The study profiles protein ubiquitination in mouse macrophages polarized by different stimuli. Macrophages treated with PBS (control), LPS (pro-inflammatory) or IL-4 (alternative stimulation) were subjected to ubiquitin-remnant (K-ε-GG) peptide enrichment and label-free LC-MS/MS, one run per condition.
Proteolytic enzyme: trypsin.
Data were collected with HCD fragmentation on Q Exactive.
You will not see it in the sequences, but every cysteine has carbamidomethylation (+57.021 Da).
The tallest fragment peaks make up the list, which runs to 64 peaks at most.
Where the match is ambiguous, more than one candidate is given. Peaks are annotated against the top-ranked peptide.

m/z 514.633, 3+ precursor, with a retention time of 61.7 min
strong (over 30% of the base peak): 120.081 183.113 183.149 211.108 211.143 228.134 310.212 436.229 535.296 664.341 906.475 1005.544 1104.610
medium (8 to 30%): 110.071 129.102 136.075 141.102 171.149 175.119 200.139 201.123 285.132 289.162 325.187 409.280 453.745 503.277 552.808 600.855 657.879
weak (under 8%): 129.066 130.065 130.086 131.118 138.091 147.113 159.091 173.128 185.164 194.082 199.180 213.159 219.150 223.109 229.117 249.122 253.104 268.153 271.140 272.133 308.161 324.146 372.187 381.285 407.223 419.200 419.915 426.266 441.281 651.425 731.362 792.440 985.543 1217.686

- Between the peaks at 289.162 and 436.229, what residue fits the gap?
  They sit 147.067 apart, and that matches phenylalanine (F) (residue mass 147.068).

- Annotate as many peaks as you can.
  y(1) (175.12), y(2) (289.16), y(3) (436.23), y(4) (535.30), y(4) 2+ (268.15), y(5) (664.34), y(6) (906.48), y(6) 2+ (453.75), y(7) (1005.54), y(7) 2+ (503.28), y(8) (1104.61), y(8) 2+ (552.81), y(9) (1217.69), y(10) 2+ (657.88), b(2) (228.13), b(3) (325.19), y(2)-NH3 (272.13), y(3)-NH3 (419.20), b(2)-NH3 (211.11), b(3)-NH3 (308.16), a(2) (200.14), int(PI-CO) (183.15), int(IV-CO) (185.16), int(EV-CO) (201.12), int(PI) (211.14), int(IV) (213.16), int(EV) (229.12), int(PIV) (310.21), int(K[+114.0429]E) (372.19), int(PIVV) (409.28), int(VVK[+114.0429]) (441.28), imm F (120.08)

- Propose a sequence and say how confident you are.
  LNPIVVK[+114.0429]EVFNR - very strong, 99%

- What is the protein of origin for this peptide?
  Symplekin (Sympk, Q80X82), residues 913 to 924.

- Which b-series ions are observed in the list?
  b2 and b3.

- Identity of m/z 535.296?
  At m/z 535.296 the ion is y(4), which denotes the last 4 residues (VFNR), charge 1+.

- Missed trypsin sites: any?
  No site was missed.